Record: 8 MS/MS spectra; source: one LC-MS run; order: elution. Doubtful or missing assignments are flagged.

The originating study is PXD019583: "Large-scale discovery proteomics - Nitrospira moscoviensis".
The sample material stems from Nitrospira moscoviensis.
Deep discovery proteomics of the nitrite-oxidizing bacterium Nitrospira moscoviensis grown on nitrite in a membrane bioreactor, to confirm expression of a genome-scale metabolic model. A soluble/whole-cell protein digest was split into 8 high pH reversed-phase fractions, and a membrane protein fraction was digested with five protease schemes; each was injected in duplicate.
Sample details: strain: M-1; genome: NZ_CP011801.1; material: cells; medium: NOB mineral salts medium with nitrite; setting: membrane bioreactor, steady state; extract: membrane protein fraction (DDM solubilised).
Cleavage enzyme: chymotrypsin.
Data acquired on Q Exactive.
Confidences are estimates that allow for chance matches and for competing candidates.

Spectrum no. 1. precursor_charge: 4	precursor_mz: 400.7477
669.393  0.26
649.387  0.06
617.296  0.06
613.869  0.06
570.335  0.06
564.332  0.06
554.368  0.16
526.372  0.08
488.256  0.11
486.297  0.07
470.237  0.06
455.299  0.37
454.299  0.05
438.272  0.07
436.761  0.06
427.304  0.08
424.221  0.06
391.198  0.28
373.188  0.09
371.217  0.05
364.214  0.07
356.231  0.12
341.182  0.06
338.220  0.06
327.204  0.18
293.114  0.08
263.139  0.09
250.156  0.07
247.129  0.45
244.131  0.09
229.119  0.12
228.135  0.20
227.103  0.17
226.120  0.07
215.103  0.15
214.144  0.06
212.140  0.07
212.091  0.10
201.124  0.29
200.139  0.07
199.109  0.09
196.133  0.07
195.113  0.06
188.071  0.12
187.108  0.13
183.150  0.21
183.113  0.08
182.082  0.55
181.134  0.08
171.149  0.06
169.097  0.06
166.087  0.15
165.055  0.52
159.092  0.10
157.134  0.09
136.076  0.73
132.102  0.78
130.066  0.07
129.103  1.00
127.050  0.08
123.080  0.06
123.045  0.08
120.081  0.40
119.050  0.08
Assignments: none
Candidate sequences: unidentified

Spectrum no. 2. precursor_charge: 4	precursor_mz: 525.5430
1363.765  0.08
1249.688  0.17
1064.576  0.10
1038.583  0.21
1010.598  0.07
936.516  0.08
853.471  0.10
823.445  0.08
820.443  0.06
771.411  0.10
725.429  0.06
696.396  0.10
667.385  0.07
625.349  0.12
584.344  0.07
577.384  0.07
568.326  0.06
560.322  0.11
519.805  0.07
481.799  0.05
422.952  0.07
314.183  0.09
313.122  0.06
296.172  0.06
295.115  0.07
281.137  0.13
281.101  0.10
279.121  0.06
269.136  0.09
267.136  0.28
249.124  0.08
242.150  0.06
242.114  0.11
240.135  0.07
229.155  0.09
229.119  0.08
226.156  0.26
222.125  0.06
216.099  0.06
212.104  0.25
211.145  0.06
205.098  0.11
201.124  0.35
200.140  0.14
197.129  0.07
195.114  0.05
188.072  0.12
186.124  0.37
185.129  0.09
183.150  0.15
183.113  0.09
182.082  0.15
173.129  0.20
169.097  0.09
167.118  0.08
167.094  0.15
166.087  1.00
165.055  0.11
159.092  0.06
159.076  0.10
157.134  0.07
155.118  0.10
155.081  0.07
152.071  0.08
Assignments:
166.087  y1
186.124  b2
267.136  y2
1038.583  b10
1249.688  b12
625.349  b12²⁺
314.183  b3
169.097  b2-NH3
249.124  y2-H2O
1010.598  a10
584.344  int(PKTGTV)
519.805  b10²⁺
296.172  b3-H2O
568.326  b11²⁺
Candidate sequences:
  GKQLGPRGLMPNPKTGTVTF (prob. 90%)

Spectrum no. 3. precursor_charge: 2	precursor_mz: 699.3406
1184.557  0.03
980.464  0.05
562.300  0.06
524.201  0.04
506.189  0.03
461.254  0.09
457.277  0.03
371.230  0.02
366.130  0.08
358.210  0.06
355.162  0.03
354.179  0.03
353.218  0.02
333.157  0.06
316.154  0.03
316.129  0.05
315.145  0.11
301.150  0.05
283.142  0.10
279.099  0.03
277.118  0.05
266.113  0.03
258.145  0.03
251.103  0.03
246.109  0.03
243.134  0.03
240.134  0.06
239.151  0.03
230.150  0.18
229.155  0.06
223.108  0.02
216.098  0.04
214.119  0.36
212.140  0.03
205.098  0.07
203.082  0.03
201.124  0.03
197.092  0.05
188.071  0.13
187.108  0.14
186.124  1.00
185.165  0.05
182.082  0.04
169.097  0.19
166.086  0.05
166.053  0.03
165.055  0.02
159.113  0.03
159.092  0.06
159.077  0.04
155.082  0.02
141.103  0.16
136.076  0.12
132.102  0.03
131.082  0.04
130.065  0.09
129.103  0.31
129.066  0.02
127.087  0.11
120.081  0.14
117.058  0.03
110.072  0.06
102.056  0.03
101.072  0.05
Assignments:
186.124  a2
214.119  b2
169.097  int(VS-H2O)
230.150  int(TK)
187.108  int(VS)
136.076  imm. Y
315.145  y2-H2O
283.142  b3-H2O
461.254  y3
366.130  int(SYD)
205.098  y1
562.300  y4
159.092  imm. W
333.157  y2
240.134  int(VSA-H2O)
358.210  int(TKQ)
101.072  imm. Q
301.150  b3
316.129  y2-NH3
197.092  b2-NH3
159.077  int(SA)
131.082  int(SA-CO)
201.124  int(VT)
258.145  int(VSA)
1184.557  y10
246.109  int(SAS)
354.179  b4-H2O
457.277  int(VTKQ)
316.154  int(DVT)
159.113  int(VS-CO)
355.162  b4-NH3
251.103  int(SY)
212.140  int(TK-H2O)
279.099  int(YD)
223.108  int(SY-CO)
Candidate sequences:
  NVSASYDVTKQW (prob. 98%)

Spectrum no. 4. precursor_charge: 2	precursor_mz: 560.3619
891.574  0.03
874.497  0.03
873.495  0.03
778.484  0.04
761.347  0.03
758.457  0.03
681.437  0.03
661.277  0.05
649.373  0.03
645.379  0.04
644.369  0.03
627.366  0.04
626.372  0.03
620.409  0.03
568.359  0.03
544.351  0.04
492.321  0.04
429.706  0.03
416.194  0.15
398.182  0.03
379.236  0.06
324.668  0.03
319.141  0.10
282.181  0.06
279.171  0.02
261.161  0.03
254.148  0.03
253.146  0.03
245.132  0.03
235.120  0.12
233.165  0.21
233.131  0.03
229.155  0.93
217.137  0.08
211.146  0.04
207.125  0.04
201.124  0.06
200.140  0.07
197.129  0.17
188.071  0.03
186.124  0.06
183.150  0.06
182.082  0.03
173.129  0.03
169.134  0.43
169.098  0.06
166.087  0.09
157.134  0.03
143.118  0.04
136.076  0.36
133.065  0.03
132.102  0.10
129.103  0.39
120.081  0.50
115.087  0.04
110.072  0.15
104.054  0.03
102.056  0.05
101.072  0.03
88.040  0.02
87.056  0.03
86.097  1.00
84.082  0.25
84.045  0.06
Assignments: none
Candidate sequences: none found

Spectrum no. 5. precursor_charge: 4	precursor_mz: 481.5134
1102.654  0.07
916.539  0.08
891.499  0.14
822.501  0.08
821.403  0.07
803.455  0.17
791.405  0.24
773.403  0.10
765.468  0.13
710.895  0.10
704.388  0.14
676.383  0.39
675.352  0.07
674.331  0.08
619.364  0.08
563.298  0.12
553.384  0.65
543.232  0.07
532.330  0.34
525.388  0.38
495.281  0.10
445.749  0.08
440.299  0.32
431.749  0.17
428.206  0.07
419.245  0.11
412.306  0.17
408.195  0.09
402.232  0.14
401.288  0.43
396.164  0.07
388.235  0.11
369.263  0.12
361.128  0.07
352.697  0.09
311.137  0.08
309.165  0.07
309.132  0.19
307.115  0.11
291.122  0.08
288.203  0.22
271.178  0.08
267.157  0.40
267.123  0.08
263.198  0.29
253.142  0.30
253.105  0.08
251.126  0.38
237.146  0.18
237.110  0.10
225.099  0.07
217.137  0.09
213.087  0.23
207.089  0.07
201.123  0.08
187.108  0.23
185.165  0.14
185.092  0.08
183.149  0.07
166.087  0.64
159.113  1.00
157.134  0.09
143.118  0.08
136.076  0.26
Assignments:
159.113  a2
166.087  y1
136.076  imm. Y
187.108  b2
309.132  int(GNH)
710.895  b13²⁺
495.281  b9²⁺
674.331  y6
445.749  b8²⁺
821.403  y7
1102.654  b10
396.164  int(GNHS)
Candidate sequences:
  SVKAGRQYVIFGNHSLF (prob. 90%)

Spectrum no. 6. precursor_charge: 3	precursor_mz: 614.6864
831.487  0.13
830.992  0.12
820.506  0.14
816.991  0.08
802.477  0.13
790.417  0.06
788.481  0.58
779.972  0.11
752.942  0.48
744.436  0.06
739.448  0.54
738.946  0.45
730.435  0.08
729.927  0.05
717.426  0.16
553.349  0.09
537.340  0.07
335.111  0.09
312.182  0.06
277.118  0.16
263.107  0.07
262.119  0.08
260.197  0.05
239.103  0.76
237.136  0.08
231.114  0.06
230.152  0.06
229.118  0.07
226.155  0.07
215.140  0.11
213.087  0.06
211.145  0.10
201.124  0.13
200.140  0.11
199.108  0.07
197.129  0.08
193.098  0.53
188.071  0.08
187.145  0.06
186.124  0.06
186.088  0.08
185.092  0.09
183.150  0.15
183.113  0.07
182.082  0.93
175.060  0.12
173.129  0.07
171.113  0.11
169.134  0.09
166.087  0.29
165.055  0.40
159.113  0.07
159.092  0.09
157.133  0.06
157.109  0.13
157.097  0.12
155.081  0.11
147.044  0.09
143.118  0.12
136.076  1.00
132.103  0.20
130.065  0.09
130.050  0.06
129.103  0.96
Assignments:
136.076  imm. Y
182.082  y1
239.103  y2
752.942  b15²⁺
717.426  b14²⁺
820.506  b8
831.487  b17²⁺+i
802.477  b16²⁺
830.992  b17²⁺
553.349  b5
237.136  b2-NH3
186.088  int(GGA)
537.340  b10²⁺
744.436  b15-NH3²⁺
Candidate sequences:
  RPVTVPGLPRFVGGAVGY (prob. 90%)

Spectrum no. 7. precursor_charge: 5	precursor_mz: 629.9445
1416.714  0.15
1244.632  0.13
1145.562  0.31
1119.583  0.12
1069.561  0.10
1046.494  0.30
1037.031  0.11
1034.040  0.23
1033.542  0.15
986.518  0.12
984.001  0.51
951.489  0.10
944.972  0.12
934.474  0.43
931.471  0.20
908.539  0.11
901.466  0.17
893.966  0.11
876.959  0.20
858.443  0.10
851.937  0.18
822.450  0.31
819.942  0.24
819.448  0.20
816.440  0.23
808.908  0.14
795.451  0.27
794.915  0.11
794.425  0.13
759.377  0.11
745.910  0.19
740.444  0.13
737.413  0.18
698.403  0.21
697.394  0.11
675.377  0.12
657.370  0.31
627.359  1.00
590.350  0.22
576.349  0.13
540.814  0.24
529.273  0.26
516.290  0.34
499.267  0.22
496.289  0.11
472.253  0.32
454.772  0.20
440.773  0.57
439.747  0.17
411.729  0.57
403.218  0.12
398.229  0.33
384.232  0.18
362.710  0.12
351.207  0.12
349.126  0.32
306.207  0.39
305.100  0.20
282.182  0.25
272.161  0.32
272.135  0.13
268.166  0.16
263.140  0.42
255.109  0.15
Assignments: none
Candidate sequences: not identified

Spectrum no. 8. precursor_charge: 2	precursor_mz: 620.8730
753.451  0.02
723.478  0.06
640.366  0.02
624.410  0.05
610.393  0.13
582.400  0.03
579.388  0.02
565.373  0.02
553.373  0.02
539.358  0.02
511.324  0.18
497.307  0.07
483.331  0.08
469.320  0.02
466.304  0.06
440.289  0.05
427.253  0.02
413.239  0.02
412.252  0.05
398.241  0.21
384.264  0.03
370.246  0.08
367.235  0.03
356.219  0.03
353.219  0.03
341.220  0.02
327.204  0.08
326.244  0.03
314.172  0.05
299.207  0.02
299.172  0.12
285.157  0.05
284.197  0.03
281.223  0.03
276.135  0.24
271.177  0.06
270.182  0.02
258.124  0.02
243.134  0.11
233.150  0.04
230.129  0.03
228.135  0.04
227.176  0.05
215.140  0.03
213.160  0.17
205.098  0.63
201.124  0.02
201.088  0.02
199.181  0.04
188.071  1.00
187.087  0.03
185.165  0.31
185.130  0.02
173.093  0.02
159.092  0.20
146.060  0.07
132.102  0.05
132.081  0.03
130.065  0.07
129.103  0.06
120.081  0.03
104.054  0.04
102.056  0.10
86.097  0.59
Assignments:
205.098  y1
86.097  imm. L/I
185.165  a2
276.135  y2
398.241  b5
159.092  imm. W
511.324  b6
213.160  b2
610.393  b7
299.172  int(IAGG)
243.134  int(LE)
102.056  imm. E
483.331  a6
327.204  int(GGIV)
370.246  a5
723.478  b8
314.172  int(LEA)
227.176  int(IL)
228.135  int(GGI)
199.181  int(IL-CO)
582.400  a7
284.197  b3
187.087  y1-H2O
215.140  int(LE-CO)
326.244  int(IVI)
356.219  int(ILE)
270.182  int(GIV)
201.088  int(EA)
258.124  y2-H2O
341.220  b4
427.253  int(ILEA)
173.093  int(EA-CO)
185.130  int(IA)
Candidate sequences:
  VIAGGIVILEAW (prob. 99%)